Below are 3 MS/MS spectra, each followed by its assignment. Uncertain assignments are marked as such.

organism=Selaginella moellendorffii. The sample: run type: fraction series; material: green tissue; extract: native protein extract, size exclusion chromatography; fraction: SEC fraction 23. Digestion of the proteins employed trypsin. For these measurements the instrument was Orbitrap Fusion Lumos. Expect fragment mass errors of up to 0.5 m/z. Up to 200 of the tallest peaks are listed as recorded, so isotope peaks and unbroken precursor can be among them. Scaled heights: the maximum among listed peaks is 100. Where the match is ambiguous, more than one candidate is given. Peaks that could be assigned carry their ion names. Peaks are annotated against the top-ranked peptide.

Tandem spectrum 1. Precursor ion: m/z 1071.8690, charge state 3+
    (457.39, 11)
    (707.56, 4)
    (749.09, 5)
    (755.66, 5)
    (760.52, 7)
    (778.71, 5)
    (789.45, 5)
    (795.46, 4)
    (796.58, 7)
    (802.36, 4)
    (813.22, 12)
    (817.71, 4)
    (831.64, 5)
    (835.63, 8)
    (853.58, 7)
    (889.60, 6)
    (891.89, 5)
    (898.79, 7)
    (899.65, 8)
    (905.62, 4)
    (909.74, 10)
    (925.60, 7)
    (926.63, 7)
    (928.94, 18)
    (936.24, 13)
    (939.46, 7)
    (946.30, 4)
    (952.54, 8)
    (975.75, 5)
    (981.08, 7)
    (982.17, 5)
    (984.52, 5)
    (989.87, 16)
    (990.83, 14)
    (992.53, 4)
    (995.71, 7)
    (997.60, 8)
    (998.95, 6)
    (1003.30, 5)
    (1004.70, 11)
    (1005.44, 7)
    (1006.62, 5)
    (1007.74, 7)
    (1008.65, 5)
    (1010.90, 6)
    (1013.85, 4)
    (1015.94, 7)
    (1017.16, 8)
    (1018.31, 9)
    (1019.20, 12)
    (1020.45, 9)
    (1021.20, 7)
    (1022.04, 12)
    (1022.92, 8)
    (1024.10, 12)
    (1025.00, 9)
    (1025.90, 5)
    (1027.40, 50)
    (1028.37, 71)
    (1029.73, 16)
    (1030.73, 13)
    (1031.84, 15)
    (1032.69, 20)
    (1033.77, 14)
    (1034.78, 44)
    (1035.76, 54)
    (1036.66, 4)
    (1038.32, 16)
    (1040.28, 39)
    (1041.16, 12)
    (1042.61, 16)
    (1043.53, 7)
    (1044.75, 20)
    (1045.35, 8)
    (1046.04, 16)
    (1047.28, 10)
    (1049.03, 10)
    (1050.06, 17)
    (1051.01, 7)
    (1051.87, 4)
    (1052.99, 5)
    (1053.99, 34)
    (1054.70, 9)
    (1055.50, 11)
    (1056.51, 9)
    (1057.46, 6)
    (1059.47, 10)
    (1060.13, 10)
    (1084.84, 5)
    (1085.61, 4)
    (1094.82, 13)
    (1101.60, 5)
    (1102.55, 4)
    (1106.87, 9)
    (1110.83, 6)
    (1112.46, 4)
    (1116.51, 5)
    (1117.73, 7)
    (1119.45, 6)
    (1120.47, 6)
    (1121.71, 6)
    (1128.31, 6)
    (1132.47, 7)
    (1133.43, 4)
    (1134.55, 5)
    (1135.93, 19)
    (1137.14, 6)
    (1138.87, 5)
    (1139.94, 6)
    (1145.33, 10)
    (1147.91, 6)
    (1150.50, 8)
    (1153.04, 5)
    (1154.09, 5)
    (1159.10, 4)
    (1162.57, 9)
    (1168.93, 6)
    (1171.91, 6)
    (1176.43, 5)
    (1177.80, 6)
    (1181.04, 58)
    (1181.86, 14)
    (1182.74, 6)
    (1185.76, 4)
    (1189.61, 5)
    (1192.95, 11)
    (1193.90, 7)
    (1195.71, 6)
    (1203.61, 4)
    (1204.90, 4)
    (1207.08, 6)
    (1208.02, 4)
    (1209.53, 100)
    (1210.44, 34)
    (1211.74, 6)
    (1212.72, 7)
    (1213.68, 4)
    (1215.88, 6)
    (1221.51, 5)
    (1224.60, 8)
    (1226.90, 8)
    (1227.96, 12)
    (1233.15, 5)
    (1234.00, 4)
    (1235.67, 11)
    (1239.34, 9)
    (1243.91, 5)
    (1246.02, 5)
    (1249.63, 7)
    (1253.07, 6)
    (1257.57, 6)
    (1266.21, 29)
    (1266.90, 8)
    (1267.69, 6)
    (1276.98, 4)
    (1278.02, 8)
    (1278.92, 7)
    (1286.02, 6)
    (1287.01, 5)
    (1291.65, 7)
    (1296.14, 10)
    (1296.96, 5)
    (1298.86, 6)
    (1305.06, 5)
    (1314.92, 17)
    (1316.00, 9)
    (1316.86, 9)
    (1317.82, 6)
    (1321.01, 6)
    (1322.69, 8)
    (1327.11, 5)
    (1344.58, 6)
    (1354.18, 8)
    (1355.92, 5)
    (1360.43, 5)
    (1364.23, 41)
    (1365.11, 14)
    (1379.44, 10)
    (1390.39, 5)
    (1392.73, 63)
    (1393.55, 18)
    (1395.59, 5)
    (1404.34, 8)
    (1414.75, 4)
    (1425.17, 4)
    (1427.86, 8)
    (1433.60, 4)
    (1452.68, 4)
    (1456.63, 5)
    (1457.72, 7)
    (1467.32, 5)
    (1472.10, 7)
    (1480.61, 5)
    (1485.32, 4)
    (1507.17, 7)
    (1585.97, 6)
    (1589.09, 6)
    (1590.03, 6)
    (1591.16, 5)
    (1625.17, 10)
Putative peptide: no confident match

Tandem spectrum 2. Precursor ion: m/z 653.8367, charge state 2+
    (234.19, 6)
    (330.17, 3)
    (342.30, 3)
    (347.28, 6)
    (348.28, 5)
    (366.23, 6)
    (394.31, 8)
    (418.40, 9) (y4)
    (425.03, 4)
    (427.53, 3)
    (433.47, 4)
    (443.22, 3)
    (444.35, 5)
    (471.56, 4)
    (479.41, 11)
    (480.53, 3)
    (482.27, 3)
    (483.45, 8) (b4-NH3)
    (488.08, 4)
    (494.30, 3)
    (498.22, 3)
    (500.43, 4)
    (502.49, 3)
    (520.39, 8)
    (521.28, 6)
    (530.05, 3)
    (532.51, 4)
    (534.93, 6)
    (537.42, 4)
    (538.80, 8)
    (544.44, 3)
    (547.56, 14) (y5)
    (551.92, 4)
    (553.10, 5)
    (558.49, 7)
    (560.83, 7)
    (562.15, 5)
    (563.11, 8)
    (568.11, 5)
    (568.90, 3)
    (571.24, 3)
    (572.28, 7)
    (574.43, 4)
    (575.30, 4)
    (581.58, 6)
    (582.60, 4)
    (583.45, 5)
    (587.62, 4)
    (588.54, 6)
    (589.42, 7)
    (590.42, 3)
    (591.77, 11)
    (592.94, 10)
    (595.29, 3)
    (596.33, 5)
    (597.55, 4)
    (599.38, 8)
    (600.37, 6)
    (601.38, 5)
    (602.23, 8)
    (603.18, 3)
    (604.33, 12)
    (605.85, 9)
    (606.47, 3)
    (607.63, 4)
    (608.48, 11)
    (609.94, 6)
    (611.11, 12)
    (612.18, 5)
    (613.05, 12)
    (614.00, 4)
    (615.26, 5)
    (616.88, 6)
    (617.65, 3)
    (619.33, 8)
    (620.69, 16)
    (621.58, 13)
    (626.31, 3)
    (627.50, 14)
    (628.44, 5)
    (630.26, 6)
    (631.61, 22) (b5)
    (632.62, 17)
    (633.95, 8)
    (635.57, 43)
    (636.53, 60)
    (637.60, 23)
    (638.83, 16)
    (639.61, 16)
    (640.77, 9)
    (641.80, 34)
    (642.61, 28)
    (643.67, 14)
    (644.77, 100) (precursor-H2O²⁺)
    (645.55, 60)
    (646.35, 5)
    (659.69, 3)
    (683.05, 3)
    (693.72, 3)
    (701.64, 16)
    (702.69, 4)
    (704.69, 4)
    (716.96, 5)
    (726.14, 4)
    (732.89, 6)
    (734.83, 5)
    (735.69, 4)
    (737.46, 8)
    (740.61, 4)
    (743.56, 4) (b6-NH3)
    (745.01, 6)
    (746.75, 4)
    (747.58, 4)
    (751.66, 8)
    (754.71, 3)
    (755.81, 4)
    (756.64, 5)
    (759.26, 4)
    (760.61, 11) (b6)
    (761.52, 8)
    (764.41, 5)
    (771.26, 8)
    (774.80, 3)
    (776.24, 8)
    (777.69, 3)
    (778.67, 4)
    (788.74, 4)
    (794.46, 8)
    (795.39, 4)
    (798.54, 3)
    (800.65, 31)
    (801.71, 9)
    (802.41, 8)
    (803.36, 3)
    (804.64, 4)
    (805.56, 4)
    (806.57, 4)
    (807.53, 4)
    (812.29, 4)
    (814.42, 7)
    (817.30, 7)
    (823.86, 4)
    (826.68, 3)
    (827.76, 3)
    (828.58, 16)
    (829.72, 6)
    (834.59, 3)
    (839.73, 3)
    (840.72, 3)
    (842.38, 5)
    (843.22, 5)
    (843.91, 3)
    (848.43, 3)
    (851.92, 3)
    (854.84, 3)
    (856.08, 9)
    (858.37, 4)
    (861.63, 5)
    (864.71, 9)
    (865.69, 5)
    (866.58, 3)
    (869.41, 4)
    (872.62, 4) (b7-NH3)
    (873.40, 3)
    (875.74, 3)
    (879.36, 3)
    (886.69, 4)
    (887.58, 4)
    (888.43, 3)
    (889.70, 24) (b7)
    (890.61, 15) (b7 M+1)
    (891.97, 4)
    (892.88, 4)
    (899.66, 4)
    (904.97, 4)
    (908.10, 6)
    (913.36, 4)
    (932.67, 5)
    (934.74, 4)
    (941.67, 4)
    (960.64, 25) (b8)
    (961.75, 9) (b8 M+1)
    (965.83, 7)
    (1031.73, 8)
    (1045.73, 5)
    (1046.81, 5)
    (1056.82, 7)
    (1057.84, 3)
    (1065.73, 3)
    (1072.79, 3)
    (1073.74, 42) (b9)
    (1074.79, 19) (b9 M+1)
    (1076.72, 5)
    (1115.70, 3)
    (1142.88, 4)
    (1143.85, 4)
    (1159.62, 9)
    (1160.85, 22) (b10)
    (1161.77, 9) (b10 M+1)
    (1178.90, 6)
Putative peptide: RITEMEEALSK (low)

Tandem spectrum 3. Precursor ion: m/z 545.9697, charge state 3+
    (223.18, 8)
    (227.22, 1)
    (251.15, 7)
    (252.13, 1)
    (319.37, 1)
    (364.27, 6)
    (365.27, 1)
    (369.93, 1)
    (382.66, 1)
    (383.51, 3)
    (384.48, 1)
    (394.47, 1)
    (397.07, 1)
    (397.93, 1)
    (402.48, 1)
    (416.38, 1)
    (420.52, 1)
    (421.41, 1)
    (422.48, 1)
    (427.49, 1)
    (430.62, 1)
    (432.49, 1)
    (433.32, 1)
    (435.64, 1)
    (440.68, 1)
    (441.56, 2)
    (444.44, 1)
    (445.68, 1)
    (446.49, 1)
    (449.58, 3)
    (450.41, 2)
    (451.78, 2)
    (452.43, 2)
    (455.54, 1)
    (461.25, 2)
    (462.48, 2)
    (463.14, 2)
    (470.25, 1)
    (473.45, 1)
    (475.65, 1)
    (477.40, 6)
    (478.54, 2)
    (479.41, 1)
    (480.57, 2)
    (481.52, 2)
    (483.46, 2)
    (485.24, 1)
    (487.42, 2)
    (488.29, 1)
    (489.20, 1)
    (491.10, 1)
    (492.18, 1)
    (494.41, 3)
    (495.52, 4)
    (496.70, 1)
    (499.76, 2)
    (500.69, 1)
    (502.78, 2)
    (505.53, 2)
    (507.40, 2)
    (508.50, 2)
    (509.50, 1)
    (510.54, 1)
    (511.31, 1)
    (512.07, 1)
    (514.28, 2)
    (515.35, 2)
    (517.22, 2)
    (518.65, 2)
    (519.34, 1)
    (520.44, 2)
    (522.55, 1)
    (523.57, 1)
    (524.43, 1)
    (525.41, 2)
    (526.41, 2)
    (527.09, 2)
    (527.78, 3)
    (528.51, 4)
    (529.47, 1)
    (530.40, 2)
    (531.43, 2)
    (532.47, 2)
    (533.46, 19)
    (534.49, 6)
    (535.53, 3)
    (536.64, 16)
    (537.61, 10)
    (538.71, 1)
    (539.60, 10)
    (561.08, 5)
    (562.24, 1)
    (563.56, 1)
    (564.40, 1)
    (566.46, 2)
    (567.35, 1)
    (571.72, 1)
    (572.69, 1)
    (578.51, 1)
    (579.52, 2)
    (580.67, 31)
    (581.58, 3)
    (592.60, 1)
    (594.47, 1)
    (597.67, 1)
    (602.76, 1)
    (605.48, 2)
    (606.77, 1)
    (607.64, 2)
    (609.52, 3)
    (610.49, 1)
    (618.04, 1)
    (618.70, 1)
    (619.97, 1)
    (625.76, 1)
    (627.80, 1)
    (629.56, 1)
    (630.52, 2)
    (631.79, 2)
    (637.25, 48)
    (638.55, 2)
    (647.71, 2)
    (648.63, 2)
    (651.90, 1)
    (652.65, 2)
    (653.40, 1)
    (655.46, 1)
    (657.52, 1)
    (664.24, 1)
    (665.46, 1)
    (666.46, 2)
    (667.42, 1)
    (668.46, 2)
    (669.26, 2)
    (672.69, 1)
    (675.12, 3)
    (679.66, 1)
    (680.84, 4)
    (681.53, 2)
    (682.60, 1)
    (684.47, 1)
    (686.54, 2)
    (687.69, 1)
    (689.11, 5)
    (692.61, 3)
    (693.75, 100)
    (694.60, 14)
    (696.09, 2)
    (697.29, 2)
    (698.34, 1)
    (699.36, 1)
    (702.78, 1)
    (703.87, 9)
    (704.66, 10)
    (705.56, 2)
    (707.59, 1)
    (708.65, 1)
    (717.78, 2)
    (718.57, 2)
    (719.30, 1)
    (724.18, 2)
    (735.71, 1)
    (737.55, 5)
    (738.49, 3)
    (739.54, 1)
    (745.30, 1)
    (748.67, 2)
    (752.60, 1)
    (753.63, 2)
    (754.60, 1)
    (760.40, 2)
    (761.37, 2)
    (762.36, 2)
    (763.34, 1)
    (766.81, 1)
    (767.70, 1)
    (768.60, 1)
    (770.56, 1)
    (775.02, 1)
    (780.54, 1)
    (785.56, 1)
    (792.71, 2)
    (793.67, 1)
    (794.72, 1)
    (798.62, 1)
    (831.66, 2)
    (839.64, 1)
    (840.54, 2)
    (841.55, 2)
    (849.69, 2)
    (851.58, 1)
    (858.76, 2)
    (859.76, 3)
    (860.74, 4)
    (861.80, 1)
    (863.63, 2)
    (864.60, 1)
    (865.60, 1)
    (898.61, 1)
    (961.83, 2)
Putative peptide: unidentified